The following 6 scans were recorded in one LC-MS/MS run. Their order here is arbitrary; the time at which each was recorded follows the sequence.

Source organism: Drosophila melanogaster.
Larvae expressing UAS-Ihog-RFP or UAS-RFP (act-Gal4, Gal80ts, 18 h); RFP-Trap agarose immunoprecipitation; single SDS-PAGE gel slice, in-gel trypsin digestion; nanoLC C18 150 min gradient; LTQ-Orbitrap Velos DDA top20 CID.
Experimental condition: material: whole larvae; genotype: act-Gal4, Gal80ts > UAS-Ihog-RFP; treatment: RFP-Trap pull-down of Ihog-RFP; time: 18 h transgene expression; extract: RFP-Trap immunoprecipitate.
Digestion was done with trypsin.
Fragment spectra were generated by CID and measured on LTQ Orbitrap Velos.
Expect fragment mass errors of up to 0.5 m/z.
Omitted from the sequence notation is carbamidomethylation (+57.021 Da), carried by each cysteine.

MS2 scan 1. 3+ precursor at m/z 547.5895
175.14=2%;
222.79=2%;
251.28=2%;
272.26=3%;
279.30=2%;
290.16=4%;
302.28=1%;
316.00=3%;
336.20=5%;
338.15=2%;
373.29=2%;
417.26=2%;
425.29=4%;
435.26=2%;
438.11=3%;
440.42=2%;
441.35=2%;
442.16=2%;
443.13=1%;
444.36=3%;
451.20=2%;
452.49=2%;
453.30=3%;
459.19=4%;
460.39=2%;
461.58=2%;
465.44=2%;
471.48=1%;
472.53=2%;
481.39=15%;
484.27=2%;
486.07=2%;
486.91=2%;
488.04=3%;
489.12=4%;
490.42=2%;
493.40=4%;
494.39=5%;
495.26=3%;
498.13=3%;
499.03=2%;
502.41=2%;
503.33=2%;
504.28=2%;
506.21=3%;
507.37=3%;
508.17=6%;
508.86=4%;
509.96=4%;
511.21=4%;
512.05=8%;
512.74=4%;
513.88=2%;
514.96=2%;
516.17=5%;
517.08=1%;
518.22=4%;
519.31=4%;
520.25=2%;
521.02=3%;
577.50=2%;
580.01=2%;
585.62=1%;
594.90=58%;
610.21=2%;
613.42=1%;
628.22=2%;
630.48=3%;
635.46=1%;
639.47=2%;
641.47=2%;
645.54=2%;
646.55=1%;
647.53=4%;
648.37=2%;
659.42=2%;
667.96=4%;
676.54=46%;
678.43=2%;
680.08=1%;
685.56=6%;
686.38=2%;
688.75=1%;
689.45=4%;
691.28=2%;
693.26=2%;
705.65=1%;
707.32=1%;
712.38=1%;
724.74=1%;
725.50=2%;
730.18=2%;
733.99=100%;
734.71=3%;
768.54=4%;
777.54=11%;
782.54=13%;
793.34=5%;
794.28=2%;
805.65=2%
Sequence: SSDYVQSEDADIRR, probability 0.99
Peaks accounted for: 444.36 is y3; 630.48 is y5; 481.39 is y8++; 594.90 is y10++; 676.54 is y11++; 777.54 is y13++; 290.16 is b3; 453.30 is b4; 733.99 is y12++ or b13++
Retention time: 38.9 min

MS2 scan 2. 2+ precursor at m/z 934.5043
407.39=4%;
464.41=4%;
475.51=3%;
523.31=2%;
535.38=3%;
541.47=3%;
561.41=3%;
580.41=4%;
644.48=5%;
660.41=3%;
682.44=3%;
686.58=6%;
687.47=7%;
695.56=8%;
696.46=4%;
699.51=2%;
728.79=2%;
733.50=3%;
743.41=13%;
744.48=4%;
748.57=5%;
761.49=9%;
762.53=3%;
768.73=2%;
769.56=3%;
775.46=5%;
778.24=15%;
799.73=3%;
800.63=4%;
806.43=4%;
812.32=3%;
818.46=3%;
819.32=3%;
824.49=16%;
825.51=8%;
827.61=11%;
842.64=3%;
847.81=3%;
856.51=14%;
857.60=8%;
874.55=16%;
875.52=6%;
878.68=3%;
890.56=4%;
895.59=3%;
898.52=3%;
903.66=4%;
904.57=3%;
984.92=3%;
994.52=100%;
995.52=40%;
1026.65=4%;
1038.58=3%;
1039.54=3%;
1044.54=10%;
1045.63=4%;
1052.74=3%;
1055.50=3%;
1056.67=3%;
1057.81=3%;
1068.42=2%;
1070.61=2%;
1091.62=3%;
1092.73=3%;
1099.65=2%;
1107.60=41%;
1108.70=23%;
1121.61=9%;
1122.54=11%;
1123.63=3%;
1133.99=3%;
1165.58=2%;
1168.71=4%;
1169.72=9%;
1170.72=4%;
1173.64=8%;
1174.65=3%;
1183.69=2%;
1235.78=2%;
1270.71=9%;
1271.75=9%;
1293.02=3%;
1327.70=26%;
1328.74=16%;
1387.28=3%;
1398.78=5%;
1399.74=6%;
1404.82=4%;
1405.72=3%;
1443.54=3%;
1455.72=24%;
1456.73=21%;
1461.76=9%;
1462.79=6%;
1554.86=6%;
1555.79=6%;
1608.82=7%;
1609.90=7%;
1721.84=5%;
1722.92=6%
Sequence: TLVVGAGYIGLECAGFLK, probability 0.99
Peaks accounted for: 407.39 is y3; 464.41 is y4; 535.38 is y5; 695.56 is y6; 824.49 is y7; 994.52 is y9; 1107.60 is y10; 1270.71 is y11; 1327.70 is y12; 1398.78 is y13; 1455.72 is y14; 1554.86 is y15; 778.24 is y15++; 827.61 is y16++; 541.47 is b6; 761.49 is b8; 874.55 is b9; 1044.54 is b11; 1173.64 is b12; 1404.82 is b14; 1461.76 is b15; 1608.82 is b16; 1721.84 is b17; 806.43 is y7-H2O; 523.31 is b6-H2O; 580.41 is b7-H2O; 743.41 is b8-H2O; 856.51 is b9-H2O; 1026.65 is b11-H2O; 733.50 is a8; 696.46 is y6 13C; 744.48 is b8-H2O 13C; 762.53 is b8 13C; 825.51 is y7 13C; 857.60 is b9-H2O 13C; 875.52 is b9 13C; 995.52 is y9 13C; 1045.63 is b11 13C; 1108.70 is y10 13C; 1174.65 is b12 13C; 1328.74 is y12 13C; 1405.72 is b14 13C; 1456.73 is y14 13C; 1462.79 is b15 13C; 1555.79 is y15 13C; 1609.90 is b16 13C; 1722.92 is b17 13C
Retention time: 123.9 min

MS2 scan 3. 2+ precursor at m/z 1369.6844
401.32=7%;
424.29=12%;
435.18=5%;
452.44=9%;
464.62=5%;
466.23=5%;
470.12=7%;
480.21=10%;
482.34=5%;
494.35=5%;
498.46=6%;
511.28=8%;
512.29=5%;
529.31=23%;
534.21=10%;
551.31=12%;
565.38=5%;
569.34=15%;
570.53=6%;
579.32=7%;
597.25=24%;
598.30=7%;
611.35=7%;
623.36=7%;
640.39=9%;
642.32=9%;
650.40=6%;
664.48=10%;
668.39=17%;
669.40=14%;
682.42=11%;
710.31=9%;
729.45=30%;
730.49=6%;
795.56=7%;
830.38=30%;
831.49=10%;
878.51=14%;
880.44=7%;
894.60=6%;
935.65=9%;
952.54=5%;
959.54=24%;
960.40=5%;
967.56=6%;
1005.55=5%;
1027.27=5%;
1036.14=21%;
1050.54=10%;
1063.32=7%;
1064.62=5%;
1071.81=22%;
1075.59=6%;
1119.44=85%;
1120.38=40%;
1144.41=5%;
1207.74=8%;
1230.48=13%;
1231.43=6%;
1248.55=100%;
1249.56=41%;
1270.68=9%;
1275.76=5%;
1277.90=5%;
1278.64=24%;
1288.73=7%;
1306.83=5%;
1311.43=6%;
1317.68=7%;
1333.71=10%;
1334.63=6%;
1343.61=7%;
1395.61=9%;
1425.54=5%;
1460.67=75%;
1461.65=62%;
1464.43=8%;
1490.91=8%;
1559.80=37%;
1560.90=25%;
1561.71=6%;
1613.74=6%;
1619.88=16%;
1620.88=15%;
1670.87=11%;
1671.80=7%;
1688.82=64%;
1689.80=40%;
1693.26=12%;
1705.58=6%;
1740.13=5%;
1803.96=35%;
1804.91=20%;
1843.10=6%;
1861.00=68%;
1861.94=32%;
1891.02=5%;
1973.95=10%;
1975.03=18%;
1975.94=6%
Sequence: APESLVAPLGDEVVLECETSLQPER, probability 0.99
Peaks accounted for: 401.32 is y3; 529.31 is y4; 642.32 is y5; 729.45 is y6; 830.38 is y7; 959.54 is y8; 1119.44 is y9; 1248.55 is y10; 1460.67 is y12; 1559.80 is y13; 1688.82 is y14; 1803.96 is y15; 1861.00 is y16; 1973.95 is y17; 1036.14 is y18++; 1071.81 is y19++; 597.25 is b6; 668.39 is b7; 878.51 is b9; 935.65 is b10; 1050.54 is b11; 1278.64 is b13; 1490.91 is b15; 1619.88 is b16; 511.28 is y4-H2O; 1230.48 is y10-H2O; 1343.61 is y11-H2O; 1670.87 is y14-H2O; 480.21 is b5-H2O; 579.32 is b6-H2O; 650.40 is b7-H2O; 1891.02 is b18-H2O; 569.34 is a6; 640.39 is a7; 598.30 is b6 13C; 730.49 is y6 13C; 831.49 is y7 13C; 960.40 is y8 13C; 1120.38 is y9 13C; 1231.43 is y10-H2O 13C; 1249.56 is y10 13C; 1461.65 is y12 13C; 1560.90 is y13 13C; 1620.88 is b16 13C; 1689.80 is y14 13C; 1804.91 is y15 13C; 1861.94 is y16 13C
Retention time: 120.9 min

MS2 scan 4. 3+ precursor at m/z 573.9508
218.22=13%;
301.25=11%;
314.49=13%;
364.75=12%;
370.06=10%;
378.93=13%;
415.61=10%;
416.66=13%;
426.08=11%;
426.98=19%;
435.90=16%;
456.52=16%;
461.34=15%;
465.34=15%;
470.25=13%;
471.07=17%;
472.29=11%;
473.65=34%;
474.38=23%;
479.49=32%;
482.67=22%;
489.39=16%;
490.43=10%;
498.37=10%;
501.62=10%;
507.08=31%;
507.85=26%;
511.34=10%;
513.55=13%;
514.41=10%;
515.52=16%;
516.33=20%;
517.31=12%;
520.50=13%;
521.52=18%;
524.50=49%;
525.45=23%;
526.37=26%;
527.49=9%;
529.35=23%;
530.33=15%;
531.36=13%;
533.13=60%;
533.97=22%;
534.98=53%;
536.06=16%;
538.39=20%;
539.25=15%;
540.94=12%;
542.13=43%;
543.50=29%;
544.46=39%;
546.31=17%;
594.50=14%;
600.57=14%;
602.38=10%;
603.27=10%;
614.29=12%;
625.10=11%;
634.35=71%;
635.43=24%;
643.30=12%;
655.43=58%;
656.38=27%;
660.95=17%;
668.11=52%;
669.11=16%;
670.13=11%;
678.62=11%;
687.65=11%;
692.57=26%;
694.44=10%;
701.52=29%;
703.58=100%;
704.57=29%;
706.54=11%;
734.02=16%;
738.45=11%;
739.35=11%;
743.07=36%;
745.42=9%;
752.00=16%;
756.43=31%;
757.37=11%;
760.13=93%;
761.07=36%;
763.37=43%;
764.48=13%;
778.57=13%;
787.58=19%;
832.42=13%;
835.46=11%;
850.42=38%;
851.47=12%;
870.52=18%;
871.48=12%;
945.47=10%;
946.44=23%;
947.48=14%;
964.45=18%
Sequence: YHGAILTNSETWEAK, probability 0.99
Peaks accounted for: 218.22 is y2; 634.35 is y5; 763.37 is y6; 850.42 is y7; 964.45 is y8; 301.25 is b2; 655.43 is b6; 756.43 is b7; 378.93 is b7++; 870.52 is b8; 435.90 is b8++; 479.49 is b9++; 594.50 is b11++; 752.00 is b13++; 787.58 is b14++; 745.42 is y6-H2O; 534.98 is b10-H2O++; 533.13 is y9++ or y4; 635.43 is y5 13C; 656.38 is b6 13C; 757.37 is b7 13C; 764.48 is y6 13C; 851.47 is y7 13C; 871.48 is b8 13C
Retention time: 70.8 min

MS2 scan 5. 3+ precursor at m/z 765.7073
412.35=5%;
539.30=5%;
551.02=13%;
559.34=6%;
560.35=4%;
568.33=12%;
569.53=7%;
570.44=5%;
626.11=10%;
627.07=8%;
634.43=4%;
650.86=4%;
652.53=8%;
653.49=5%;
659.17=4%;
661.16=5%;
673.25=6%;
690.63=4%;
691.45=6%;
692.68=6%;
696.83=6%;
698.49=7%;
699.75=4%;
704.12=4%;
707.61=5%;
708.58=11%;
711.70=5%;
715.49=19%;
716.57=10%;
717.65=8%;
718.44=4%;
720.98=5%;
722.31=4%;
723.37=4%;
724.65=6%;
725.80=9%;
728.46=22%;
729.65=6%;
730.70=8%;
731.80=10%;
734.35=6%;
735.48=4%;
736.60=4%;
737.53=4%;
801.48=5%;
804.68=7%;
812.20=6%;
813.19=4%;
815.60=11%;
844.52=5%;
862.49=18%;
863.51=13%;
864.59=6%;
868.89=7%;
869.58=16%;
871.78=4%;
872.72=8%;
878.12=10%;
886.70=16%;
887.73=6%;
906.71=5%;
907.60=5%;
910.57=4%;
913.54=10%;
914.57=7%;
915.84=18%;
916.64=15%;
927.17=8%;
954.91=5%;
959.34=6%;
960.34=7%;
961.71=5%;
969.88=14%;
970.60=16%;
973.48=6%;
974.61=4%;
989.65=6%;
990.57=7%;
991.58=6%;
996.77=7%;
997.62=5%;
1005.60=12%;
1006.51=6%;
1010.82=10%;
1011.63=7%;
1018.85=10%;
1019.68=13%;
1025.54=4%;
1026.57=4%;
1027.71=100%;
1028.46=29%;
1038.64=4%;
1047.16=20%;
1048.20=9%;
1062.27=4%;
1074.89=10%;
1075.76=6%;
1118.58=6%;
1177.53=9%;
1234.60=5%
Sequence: LKDSDLENFDQQFFGVHQK, probability 0.99
Peaks accounted for: 412.35 is y3; 568.33 is y5; 715.49 is y6; 862.49 is y7; 990.57 is y8; 1118.58 is y9; 969.88 is y16++; 1027.71 is y17++; 728.46 is y18+++; 559.34 is b5; 801.48 is b7; 1177.53 is b10; 1074.89 is b18++; 708.58 is b12-H2O++; 716.57 is y6 13C; 863.51 is y7 13C
Retention time: 100.9 min

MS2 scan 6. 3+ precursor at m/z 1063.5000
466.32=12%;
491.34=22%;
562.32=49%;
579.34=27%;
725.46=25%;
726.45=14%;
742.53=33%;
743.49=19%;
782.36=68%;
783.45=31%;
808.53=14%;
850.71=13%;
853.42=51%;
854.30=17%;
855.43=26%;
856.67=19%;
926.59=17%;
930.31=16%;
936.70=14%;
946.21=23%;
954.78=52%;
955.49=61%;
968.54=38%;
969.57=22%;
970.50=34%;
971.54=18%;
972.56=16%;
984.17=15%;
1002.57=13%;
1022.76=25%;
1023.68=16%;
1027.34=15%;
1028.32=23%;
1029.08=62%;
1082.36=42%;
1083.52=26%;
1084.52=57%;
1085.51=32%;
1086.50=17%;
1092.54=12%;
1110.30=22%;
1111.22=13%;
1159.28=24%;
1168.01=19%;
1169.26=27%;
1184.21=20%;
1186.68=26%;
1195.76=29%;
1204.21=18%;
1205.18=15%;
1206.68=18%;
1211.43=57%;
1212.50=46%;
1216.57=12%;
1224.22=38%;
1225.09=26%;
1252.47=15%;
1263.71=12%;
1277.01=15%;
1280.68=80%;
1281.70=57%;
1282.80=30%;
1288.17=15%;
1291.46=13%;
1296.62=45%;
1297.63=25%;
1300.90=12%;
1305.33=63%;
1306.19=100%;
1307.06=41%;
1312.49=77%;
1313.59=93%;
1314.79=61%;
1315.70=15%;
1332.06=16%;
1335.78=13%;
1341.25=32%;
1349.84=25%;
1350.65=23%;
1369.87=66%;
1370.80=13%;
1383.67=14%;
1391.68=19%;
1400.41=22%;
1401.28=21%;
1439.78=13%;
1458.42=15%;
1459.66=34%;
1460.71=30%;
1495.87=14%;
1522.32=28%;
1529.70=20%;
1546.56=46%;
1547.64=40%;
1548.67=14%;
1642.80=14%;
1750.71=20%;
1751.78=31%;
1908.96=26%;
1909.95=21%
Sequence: THNLIYIDNPVGTGFSFTENDAGYATNEK, probability 0.99
Peaks accounted for: 491.34 is y4; 562.32 is y5; 782.36 is y7; 853.42 is y8; 968.54 is y9; 1082.36 is y10; 1211.43 is y11; 1312.49 is y12; 1459.66 is y13; 1546.56 is y14; 1750.71 is y16; 926.59 is y17++; 1908.96 is y18; 954.78 is y18++; 1110.30 is y21++; 1224.22 is y23++; 466.32 is b4; 579.34 is b5; 855.43 is b7; 970.50 is b8; 1084.52 is b9; 1280.68 is b11; 1495.87 is b14; 1642.80 is b15; 1204.21 is b22++; 1349.84 is b25++; 1400.41 is b26++; 725.46 is y6 or b6-NH3; 1305.33 is y24++ or b24-H2O++; 783.45 is y7 13C; 854.30 is y8 13C; 969.57 is y9 13C; 971.54 is b8 13C; 1083.52 is y10 13C; 1085.51 is b9 13C; 1212.50 is y11 13C; 1281.70 is b11 13C; 1460.71 is y13 13C; 1547.64 is y14 13C; 1909.95 is y18 13C
Retention time: 112.7 min